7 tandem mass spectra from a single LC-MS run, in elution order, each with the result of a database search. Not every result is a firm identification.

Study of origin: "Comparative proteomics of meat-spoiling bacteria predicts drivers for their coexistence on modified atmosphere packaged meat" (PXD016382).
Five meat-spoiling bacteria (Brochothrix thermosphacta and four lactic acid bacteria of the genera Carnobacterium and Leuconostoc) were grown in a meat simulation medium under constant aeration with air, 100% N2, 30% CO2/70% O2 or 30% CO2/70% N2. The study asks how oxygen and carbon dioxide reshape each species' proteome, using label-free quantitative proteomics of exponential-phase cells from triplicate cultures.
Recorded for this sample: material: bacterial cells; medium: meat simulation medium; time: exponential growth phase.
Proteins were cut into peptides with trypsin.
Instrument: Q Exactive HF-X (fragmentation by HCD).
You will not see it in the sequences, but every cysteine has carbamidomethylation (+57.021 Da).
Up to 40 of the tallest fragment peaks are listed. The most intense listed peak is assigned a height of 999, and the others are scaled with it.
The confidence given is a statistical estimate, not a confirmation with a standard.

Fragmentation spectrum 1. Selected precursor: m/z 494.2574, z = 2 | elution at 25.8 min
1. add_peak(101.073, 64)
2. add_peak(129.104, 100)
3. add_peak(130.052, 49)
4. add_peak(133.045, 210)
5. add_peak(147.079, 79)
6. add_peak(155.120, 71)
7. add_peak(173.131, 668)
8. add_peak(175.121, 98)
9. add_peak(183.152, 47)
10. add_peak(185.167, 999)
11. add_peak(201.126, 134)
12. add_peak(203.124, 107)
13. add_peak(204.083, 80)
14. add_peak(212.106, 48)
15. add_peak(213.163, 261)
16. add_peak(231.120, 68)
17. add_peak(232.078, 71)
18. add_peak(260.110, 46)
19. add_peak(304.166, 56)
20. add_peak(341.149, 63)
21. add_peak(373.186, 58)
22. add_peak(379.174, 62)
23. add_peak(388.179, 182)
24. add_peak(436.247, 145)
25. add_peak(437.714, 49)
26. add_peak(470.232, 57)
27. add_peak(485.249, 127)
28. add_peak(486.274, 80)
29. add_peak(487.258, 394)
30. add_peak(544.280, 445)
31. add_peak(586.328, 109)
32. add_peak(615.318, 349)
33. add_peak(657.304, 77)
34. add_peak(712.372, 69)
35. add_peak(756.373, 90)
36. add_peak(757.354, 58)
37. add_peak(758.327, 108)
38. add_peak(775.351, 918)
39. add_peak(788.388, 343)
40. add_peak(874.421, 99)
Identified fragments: 185.167 a2; 775.351 y7; 544.280 y5; 487.258 y4; 615.318 y6; 213.163 b2; 133.045 immonium C(cam); 388.179 y7^2; 485.249 prec-H2O^2; 758.327 y7-NH3; 129.104 y1-H2O; 874.421 y8; 204.083 int CA-CO; 232.078 int CA; 341.149 int PNE; 379.174 y7-H2O^2; 470.232 y4-NH3; 437.714 y8^2; 212.106 int PN; 260.110 int VC
Possible peptides:
1. LVCAGPNEK - 0.99

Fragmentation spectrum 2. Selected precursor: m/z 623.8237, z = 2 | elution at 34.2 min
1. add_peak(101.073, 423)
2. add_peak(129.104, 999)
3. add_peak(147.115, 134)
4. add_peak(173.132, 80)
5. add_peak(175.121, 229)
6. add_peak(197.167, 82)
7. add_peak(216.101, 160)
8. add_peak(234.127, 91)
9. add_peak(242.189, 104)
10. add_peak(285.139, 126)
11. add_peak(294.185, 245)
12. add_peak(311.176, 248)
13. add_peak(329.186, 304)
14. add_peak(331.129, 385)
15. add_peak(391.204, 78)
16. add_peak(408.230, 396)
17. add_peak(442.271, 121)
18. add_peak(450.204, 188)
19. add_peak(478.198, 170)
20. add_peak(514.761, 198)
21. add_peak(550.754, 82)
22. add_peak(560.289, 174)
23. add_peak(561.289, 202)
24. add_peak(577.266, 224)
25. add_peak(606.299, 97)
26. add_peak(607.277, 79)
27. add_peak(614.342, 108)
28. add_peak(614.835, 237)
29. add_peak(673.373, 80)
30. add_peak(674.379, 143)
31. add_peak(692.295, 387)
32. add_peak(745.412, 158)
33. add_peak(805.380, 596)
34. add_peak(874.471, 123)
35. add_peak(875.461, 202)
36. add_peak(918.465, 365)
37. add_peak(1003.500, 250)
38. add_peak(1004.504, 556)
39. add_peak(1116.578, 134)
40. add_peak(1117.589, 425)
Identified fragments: 129.104 y1-H2O; 805.380 y7; 101.073 immonium Q; 692.295 y6; 918.465 y8; 329.186 b3; 311.176 b3-H2O; 577.266 y5; 514.761 y9-H2O^2; 147.115 y1; 442.271 b4; 173.132 a2
Possible peptides:
1. LSQIIDSNNDK - 0.99

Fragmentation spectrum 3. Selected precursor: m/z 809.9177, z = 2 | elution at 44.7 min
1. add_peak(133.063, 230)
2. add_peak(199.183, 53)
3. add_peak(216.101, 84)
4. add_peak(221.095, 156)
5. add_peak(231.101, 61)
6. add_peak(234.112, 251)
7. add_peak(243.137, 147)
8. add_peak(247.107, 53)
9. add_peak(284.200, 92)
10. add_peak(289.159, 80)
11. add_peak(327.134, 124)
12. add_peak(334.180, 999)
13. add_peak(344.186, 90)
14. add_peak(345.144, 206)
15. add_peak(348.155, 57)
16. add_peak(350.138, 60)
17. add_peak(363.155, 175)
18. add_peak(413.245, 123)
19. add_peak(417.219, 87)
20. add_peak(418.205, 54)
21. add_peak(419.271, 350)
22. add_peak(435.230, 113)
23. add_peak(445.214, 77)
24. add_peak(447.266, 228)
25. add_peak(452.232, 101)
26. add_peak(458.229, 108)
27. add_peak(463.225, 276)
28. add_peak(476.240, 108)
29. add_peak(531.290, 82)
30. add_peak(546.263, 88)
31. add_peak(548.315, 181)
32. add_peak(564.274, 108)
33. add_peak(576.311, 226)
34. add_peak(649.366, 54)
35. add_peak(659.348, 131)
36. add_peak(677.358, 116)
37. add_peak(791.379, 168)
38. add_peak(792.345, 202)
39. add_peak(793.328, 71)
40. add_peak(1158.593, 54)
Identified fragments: 133.063 y1; 348.155 y3; 1158.593 b11; 247.107 y2
Possible peptides:
1. KSEPFNASPSIITNN - 0.90

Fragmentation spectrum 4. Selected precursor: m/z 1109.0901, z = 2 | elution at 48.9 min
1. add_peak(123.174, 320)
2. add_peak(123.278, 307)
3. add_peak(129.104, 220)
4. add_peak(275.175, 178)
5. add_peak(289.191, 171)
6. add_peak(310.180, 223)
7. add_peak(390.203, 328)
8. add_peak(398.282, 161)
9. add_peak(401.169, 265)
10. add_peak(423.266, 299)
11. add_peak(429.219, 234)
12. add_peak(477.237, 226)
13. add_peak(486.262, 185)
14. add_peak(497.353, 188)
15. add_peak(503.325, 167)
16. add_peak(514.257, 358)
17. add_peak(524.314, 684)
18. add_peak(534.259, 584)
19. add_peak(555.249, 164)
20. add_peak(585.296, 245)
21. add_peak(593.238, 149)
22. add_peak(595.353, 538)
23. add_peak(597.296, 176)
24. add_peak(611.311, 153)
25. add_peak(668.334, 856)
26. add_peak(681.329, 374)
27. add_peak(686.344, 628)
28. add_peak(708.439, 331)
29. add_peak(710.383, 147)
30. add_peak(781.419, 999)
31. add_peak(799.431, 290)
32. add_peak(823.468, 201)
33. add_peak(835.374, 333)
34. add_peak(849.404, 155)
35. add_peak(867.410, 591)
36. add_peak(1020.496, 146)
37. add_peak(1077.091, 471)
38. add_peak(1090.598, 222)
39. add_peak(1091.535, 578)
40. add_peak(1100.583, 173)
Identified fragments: 497.353 b5; 1100.583 prec-NH3^2; 289.191 y3; 503.325 y5; 398.282 b4; 849.404 b15-NH3^2
Possible peptides:
1. KVAVVEENDVQQM[+15.9949]IDTLAAK - 0.60

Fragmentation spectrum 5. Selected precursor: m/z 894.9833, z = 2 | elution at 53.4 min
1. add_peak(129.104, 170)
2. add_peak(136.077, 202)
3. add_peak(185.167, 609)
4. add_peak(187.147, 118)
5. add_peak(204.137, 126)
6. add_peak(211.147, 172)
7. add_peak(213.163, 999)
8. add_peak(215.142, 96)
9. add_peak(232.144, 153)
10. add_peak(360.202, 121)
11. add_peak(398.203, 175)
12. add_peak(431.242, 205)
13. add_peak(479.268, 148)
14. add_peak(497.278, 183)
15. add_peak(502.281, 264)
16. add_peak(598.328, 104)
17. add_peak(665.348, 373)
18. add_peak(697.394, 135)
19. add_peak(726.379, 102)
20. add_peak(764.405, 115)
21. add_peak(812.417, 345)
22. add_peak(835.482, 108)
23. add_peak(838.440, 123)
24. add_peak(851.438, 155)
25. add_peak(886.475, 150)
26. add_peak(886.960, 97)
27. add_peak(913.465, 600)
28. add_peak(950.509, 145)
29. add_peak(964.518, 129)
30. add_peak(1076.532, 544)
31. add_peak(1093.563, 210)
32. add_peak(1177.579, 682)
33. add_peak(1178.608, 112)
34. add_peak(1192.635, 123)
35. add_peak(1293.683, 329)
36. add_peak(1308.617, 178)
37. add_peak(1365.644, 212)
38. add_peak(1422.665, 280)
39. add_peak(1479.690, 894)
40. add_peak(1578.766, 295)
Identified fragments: 136.077 immonium Y; 211.147 b2; 129.104 y1-H2O; 886.475 prec-NH3^2; 950.509 y9; 204.137 y2; 838.440 y16^2; 1178.608 y11; 835.482 y8; 726.379 b7
Possible peptides:
1. IPVTEADLDGLGYLQGK - 0.90
Looks chimeric with: VLVGGGMTYTFYAAQGR, charge 2, m/z 895.96; its peaks: 213.163 b2; 232.144 y2; 360.202 y3; 431.242 y4; 502.281 y5; 665.348 y6; 812.417 y7; 913.465 y8; 1076.532 y9; 1177.579 y10; 1308.617 y11; 1365.644 y12; 1422.665 y13; 1479.690 y14; 1578.766 y15

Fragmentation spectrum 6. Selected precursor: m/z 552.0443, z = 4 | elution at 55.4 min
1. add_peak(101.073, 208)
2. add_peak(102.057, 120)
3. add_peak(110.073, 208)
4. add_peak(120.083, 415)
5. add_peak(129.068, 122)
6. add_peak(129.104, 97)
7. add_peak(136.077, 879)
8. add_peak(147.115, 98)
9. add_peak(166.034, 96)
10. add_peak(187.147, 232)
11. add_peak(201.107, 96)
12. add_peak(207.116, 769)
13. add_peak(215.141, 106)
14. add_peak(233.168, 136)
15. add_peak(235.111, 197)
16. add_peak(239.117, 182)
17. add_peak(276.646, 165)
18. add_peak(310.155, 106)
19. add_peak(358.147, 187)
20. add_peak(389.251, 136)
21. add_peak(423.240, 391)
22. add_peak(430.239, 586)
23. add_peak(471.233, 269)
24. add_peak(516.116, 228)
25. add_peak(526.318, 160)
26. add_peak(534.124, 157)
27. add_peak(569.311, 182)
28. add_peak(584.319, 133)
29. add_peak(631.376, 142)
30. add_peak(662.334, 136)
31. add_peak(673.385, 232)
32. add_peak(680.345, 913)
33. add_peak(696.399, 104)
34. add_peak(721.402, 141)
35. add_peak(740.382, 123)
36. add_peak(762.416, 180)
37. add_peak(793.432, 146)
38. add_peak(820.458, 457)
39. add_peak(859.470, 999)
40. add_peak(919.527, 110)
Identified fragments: 136.077 immonium Y; 207.116 a2; 820.458 y6; 120.083 immonium F; 673.385 y5; 110.073 immonium H; 235.111 b2; 526.318 y4; 389.251 y3; 102.057 immonium E; 919.527 y7
Possible peptides:
1. AYFLEHVNPNTVFFHTLR - 0.90
Looks chimeric with: HTALEQLPMELIEK, charge 3, m/z 551.30; its peaks: 147.115 y1; 239.117 b2; 310.155 b3; 423.240 b4; 631.376 y5; 680.345 b6; 762.416 y6; 793.432 b7; 859.470 y7

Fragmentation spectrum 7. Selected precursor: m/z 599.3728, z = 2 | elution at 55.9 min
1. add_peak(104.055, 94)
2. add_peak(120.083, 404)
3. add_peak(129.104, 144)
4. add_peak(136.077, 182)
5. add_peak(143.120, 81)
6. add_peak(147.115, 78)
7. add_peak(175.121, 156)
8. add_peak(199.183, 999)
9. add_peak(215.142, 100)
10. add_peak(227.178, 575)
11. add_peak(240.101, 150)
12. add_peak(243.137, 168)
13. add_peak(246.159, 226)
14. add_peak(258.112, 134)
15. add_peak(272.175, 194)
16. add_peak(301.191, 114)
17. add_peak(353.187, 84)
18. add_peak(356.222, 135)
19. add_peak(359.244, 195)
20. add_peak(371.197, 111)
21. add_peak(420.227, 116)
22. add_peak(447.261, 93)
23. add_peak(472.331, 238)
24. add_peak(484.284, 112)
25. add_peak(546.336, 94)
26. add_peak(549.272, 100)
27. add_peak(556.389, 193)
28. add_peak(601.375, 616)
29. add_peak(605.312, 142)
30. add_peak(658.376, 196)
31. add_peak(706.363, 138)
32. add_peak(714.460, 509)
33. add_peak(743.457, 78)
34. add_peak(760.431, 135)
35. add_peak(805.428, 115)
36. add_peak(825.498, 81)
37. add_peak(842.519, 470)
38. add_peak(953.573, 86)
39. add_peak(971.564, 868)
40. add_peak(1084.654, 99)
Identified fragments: 199.183 a2; 971.564 y8; 601.375 y5; 227.178 b2; 714.460 y6; 842.519 y7; 472.331 y4; 246.159 y2; 359.244 y3; 243.137 int LE; 175.121 y1; 240.101 int EQ-H2O; 356.222 b3; 258.112 int EQ; 301.191 y5^2; 484.284 b4; 371.197 int LEQ; 215.142 int LE-CO; 1084.654 y9; 353.187 int LEQ-H2O; 825.498 y7-NH3
Possible peptides:
1. LLEQIELIAR - 0.99